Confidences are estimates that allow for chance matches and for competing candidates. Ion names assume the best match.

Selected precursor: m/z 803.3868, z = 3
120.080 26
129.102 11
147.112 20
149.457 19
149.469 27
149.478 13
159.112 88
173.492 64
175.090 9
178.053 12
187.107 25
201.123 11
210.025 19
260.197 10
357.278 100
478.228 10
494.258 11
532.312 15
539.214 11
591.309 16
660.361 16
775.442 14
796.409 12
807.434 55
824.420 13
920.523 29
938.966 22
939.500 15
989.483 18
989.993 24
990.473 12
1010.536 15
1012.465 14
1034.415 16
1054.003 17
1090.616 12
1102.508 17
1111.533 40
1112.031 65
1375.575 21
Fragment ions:
y1+ +K	147.112
y2+ +L	260.197
y5+ +GQS	532.312
y6+ +Q	660.361
y7+ +F	807.434
y8+ +I	920.523
y10+ +GI	1090.616
y15++	824.420
y17++ +TQ	938.966
y18++ +T	989.483
y19++ +E	1054.003
y20++ +D	1111.533
b2+ +SV	187.107
y1-H2O+	129.102
y20-H2O++	1102.508
a2+	159.112
int(SL)	201.123
imm. F	120.080
y18++ 13C	989.993
y20++ 13C	1112.031
First choice: SVDETTQAMAFDGIIFQGQSLK and a sodium ion in place of a proton (+21.982 Da), position not fixed by the fragments
How sure: fairly high
Taxon: Mus musculus
Precursor neutral mass: 2407.139 Da

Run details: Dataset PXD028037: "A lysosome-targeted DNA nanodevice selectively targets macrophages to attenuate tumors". Sample source (organism): Mus musculus. Protein digestion was performed with trypsin. Mass spectrometer: Orbitrap Fusion Lumos. Fragmentation method: HCD.